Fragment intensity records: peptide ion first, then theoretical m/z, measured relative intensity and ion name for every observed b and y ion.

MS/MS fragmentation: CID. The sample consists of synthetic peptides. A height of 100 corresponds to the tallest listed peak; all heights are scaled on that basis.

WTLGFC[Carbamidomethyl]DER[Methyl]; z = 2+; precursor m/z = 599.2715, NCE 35
* 1011.4564,10 <y8>
* 1009.4084,2 <b8>
* 910.4088,100 <y7>
* 880.3658,27 <b7>
* 797.3246,82 <y6>
* 765.3389,1 <b6>
* 740.3032,24 <y5>
* 605.3082,3 <b5>
* 593.2348,30 <y4>
* 506.2318,2 <y8(2+)>
* 458.2398,5 <b4>
* 455.7080,30 <y7(2+)>
* 433.2041,10 <y3>
* 401.2183,4 <b3>
* 399.1660,1 <y6(2+)>
* 370.6552,3 <y5(2+)>
* 318.1772,41 <y2>
* 288.1343,22 <b2>
* 189.1346,4 <y1>

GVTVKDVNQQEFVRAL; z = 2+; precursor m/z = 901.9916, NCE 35
* 1446.7699,37 <y12>
* 1444.7430,16 <b13>
* 1345.6747,11 <b12>
* 1318.6750,100 <y11>
* 1203.6481,42 <y10>
* 1198.6062,11 <b11>
* 1104.5796,68 <y9>
* 1069.5636,5 <b10>
* 990.5367,21 <y8>
* 941.5051,11 <b9>
* 873.4809,26 <y15(2+)>
* 862.4781,32 <y7>
* 836.4443,47 <b15(2+)>
* 823.9467,42 <y14(2+)>
* 813.4465,16 <b8>
* 800.9257,32 <b14(2+)>
* 773.4229,32 <y13(2+)>
* 734.4196,47 <y6>
* 723.8886,53 <y12(2+)>
* 699.4036,32 <b7>
* 673.3409,16 <b12(2+)>
* 605.3770,32 <y5>
* 602.3276,5 <y10(2+)>
* 600.3351,47 <b6>
* 485.3082,11 <b5>
* 458.3085,16 <y4>
* 359.2401,26 <y3>
* 357.2133,5 <b4>

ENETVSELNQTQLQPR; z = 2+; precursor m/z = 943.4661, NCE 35
* 1711.8134,2 <b15>
* 1614.7606,78 <b14>
* 1513.7969,6 <y13>
* 1486.7020,40 <b13>
* 1412.7493,12 <y12>
* 1373.6179,14 <b12>
* 1313.6808,100 <y11>
* 1245.5593,12 <b11>
* 1226.6488,29 <y10>
* 1144.5117,20 <b10>
* 1097.6062,51 <y9>
* 1016.4531,9 <b9>
* 984.5221,81 <y8>
* 902.4102,26 <b8>
* 878.9448,13 <y15(2+)>
* 870.4792,39 <y7>
* 821.9234,6 <y14(2+)>
* 789.3261,8 <b7>
* 757.4021,6 <y13(2+)>
* 742.4206,61 <y6>
* 706.8782,4 <y12(2+)>
* 660.2835,4 <b6>
* 641.3729,41 <y5>
* 613.8280,2 <y10(2+)>
* 573.2515,11 <b5>
* 513.3143,48 <y4>
* 474.1831,3 <b4>
* 400.2303,56 <y3>
* 373.1354,3 <b3>
* 272.1717,41 <y2>

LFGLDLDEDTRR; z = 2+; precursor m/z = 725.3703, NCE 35
* 1275.6216,37 <b11>
* 1189.5808,41 <y10>
* 1019.4752,11 <y8>
* 1018.4728,26 <b9>
* 904.4483,33 <y7>
* 903.4458,11 <b8>
* 791.3642,7 <y6>
* 774.4033,85 <b7>
* 676.3373,100 <y5>
* 668.8282,52 <y11(2+)>
* 659.3763,37 <b6>
* 638.3144,15 <b11(2+)>
* 595.2940,52 <y10(2+)>
* 566.7833,19 <y9(2+)>
* 547.2947,26 <y4>
* 546.2922,30 <b5>
* 510.2412,19 <y8(2+)>
* 452.7278,100 <y7(2+)>
* 432.2677,52 <y3>
* 431.2653,11 <b4>
* 396.1858,7 <y6(2+)>
* 318.1812,22 <b3>
* 261.1598,52 <b2>

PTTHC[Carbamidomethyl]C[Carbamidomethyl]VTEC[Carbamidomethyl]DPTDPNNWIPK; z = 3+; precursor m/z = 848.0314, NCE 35
* 1674.6193,4 <b14>
* 1361.4919,28 <b11>
* 1296.6219,6 <y11>
* 1246.4650,9 <b10>
* 1223.0171,2 <y20(2+)>
* 1198.4906,4 <b20(2+)>
* 1181.5950,45 <y10>
* 1172.4932,3 <y19(2+)>
* 1149.9642,100 <b19(2+)>
* 1093.4222,33 <b18(2+)>
* 1086.4343,9 <b9>
* 1084.5422,17 <y9>
* 1053.4399,8 <y17(2+)>
* 1000.3826,4 <b17(2+)>
* 983.4945,15 <y8>
* 957.3917,7 <b8>
* 943.3611,6 <b16(2+)>
* 893.4092,2 <y15(2+)>
* 886.3397,1 <b15(2+)>
* 868.4676,41 <y7>
* 856.3440,12 <b7>
* 837.8133,33 <b14(2+)>
* 793.3512,4 <y13(2+)>
* 780.2998,4 <b13(2+)>
* 771.4148,6 <y6>
* 757.2756,7 <b6>
* 729.7759,4 <b12(2+)>
* 728.8299,9 <y12(2+)>
* 681.2496,64 <b11(2+)>
* 657.3719,4 <y5>
* 648.8146,6 <y11(2+)>
* 623.7361,5 <b10(2+)>
* 597.2449,3 <b5>
* 591.3011,40 <y10(2+)>
* 543.3289,9 <y4>
* 542.7747,2 <y9(2+)>
* 492.2509,1 <y8(2+)>
* 437.2143,1 <b4>
* 434.7374,2 <y7(2+)>
* 428.6757,2 <b7(2+)>
* 386.2110,2 <y6(2+)>
* 357.2496,5 <y3>
* 272.1681,1 <y4(2+)>
* 244.1656,5 <y2>

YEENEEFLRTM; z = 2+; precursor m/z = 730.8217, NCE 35
* 1311.5852,3 <b10>
* 1297.5729,2 <y10>
* 1210.5375,73 <b9>
* 1168.5303,45 <y9>
* 1054.4364,33 <b8>
* 1039.4877,28 <y8>
* 941.3523,16 <b7>
* 925.4448,26 <y7>
* 796.4022,51 <y6>
* 794.2839,13 <b6>
* 667.3596,79 <y5>
* 665.2413,25 <b5>
* 656.2962,45 <b10(2+)>
* 649.2901,12 <y10(2+)>
* 605.7724,44 <b9(2+)>
* 584.7688,4 <y9(2+)>
* 536.1987,9 <b4>
* 520.2912,63 <y4>
* 463.2260,2 <y7(2+)>
* 422.1558,9 <b3>
* 407.2071,100 <y3>
* 293.1132,27 <b2>
* 251.1060,26 <y2>

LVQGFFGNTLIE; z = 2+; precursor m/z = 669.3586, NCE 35
* 1190.6569,50 <b11>
* 1077.5728,67 <b10>
* 997.4989,8 <y9>
* 964.4887,11 <b9>
* 940.4775,1 <y8>
* 863.4410,7 <b8>
* 793.4091,100 <y7>
* 749.3981,4 <b7>
* 692.3766,13 <b6>
* 646.3406,95 <y6>
* 589.3192,20 <y5>
* 545.3082,68 <b5>
* 475.2762,4 <y4>
* 398.2398,3 <b4>
* 374.2286,1 <y3>
* 341.2183,4 <b3>
* 261.1445,16 <y2>

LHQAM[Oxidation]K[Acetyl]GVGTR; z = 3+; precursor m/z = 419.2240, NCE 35
* 824.4083,14 <b7>
* 767.3869,3 <b6>
* 659.3835,10 <y6>
* 597.2814,7 <b5>
* 571.7904,7 <y10(2+)>
* 541.2766,1 <b10(2+)>
* 503.2609,9 <y9(2+)>
* 490.7527,18 <b9(2+)>
* 489.2780,40 <y5>
* 462.2420,94 <b8(2+)>
* 450.2459,6 <b4>
* 439.2317,3 <y8(2+)>
* 432.2565,30 <y4>
* 412.7078,56 <b7(2+)>
* 403.7131,25 <y7(2+)>
* 384.1971,60 <b6(2+)>
* 379.2088,3 <b3>
* 333.1881,100 <y3>
* 330.1954,18 <y6(2+)>
* 299.1443,12 <b5(2+)>
* 276.1666,6 <y2>
* 251.1503,4 <b2>
* 245.1426,2 <y5(2+)>
* 225.6266,1 <b4(2+)>
* 216.6319,6 <y4(2+)>
* 175.1190,3 <y1>
* 126.0788,4 <b2(2+)>

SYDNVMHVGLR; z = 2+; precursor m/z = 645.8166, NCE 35
* 1116.5143,9 <b10>
* 1040.5305,20 <y9>
* 1003.4302,3 <b9>
* 946.4088,28 <b8>
* 925.5037,15 <y8>
* 847.3403,17 <b7>
* 811.4607,17 <y7>
* 712.3923,100 <y6>
* 710.2814,5 <b6>
* 602.3006,9 <y10(2+)>
* 581.3518,57 <y5>
* 579.2409,21 <b5>
* 520.7689,37 <y9(2+)>
* 480.1725,8 <b4>
* 463.2555,25 <y8(2+)>
* 444.2929,25 <y4>
* 406.2340,2 <y7(2+)>
* 366.1296,3 <b3>
* 356.6998,2 <y6(2+)>
* 345.2245,29 <y3>
* 291.1795,1 <y5(2+)>
* 288.2030,2 <y2>
* 251.1026,5 <b2>

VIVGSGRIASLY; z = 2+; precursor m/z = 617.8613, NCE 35
* 1053.6415,28 <b11>
* 1022.5629,70 <y10>
* 940.5574,53 <b10>
* 923.4945,59 <y9>
* 866.4730,16 <y8>
* 853.5254,92 <b9>
* 782.4883,18 <b8>
* 779.4410,16 <y7>
* 722.4196,3 <y6>
* 669.4042,8 <b7>
* 568.3271,22 <y11(2+)>
* 566.3184,30 <y5>
* 527.3244,78 <b11(2+)>
* 513.3031,30 <b6>
* 511.7851,100 <y10(2+)>
* 470.7823,32 <b10(2+)>
* 462.2509,19 <y9(2+)>
* 456.2816,8 <b5>
* 453.2344,9 <y4>
* 433.7402,3 <y8(2+)>
* 427.2664,5 <b9(2+)>
* 390.2242,3 <y7(2+)>
* 382.1973,35 <y3>
* 369.2496,4 <b4>
* 312.2282,10 <b3>
* 295.1652,18 <y2>
* 213.1598,19 <b2>
* 182.0812,5 <y1>

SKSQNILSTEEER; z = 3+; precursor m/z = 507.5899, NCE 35
* 863.4105,30 <y7>
* 858.4680,5 <b8>
* 771.4359,20 <b7>
* 750.3264,100 <y6>
* 663.2944,25 <y5>
* 658.3519,40 <b6>
* 653.3177,10 <y11(2+)>
* 609.3041,10 <b11(2+)>
* 562.2467,25 <y4>
* 545.2678,25 <b5>
* 544.7828,15 <b10(2+)>
* 488.7509,5 <y8(2+)>
* 480.2614,10 <b9(2+)>
* 433.2041,30 <y3>
* 432.2089,20 <y7(2+)>
* 429.7376,15 <b8(2+)>
* 386.2216,75 <b7(2+)>
* 375.6669,25 <y6(2+)>
* 332.1508,10 <y5(2+)>
* 329.6796,35 <b6(2+)>
* 304.1616,10 <y2>
* 216.1343,10 <b2>